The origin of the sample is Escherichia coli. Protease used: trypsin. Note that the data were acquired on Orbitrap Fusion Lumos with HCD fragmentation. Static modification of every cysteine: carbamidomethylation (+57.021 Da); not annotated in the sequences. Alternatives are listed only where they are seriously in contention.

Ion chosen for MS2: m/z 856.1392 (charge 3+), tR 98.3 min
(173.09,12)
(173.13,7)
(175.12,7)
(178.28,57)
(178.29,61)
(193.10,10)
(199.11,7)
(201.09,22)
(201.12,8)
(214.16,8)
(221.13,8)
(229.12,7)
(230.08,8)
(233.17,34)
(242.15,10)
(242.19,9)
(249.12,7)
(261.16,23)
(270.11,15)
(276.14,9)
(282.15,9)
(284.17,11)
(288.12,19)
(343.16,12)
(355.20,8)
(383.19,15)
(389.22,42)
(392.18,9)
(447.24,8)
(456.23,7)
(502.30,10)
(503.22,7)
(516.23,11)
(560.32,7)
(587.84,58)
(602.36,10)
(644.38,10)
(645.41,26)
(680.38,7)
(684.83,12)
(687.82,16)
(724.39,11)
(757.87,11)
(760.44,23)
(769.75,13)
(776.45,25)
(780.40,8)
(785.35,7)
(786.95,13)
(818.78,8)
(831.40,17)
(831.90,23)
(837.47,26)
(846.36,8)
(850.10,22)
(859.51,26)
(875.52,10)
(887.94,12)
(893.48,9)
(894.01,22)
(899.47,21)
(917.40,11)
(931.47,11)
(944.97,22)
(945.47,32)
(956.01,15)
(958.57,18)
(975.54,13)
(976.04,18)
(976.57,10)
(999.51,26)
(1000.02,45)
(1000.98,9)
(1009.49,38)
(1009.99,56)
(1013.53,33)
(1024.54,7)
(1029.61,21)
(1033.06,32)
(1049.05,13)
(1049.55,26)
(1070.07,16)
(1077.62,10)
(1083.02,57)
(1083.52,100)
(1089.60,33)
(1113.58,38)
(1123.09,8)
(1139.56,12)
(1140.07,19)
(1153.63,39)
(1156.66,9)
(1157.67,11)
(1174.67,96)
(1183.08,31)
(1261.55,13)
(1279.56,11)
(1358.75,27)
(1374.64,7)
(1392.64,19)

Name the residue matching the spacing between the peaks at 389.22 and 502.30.
Gap 113.08: leucine or isoleucine (L/I), residue mass 113.08.

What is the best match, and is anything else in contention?
- LFQIDYLTTLSNQAVVSLLYHK (confidence 99%)

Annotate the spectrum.
284.17: y2
447.24: y3
560.32: y4
760.44: y6
859.51: y7
958.57: y8
1029.61: y9
1157.67: y10
1358.75: y12
786.95: y14++
837.47: y15++
894.01: y16++
975.54: y17++
1033.06: y18++
1089.60: y19++
1153.63: y20++
261.16: b2
389.22: b3
502.30: b4
780.40: b6
893.48: b7
1024.54: y18-NH3++
233.17: a2
392.18: int(IDY)
976.04: y17++ M+1

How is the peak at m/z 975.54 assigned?
That's y17++ at m/z 975.54, in other words the last 17 residues (YLTTLSNQAVVSLLYHK), charge 2+.

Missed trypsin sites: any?
No, none.